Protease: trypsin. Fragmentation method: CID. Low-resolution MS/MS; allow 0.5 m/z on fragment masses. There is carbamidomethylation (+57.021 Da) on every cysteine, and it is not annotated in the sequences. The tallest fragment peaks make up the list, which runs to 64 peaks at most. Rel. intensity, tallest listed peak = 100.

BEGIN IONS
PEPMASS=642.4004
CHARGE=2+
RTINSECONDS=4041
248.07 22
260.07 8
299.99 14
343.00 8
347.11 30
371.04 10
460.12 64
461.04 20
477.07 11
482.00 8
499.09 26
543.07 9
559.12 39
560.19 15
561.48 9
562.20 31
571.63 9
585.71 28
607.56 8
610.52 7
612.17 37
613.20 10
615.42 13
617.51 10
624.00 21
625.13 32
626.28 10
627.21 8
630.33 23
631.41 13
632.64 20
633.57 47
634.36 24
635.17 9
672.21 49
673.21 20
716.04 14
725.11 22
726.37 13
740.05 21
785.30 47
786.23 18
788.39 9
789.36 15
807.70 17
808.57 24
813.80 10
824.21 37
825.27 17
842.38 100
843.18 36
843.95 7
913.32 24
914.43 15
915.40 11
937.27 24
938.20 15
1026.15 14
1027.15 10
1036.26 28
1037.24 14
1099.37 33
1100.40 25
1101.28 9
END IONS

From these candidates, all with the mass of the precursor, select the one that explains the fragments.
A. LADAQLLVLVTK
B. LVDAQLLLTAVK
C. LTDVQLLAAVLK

A, i.e. LADAQLLVLVTK.

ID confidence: secure
Ion assignments: [(460.12, "y4"), (672.21, "y6"), (785.30, "y7"), (633.57, "precursor-H2O++"), (559.12, "y5"), (824.21, "b8"), (612.17, "b6"), (1099.37, "y10"), (347.11, "y3"), (1036.26, "b10"), (585.71, "y11++"), (499.09, "b5"), (1100.40, "y10 iso1"), (913.32, "y8"), (937.27, "b9"), (725.11, "b7"), (248.07, "y2"), (461.04, "y4 iso1"), (673.21, "y6 iso1"), (786.23, "y7 iso1"), (825.27, "b8 iso1"), (914.43, "y8 iso1"), (938.20, "b9 iso1"), (560.19, "y5 iso1"), (1037.24, "b10 iso1"), (299.99, "b3"), (371.04, "b4"), (613.20, "b6 iso1"), (343.00, "a4"), (482.00, "b5-NH3")]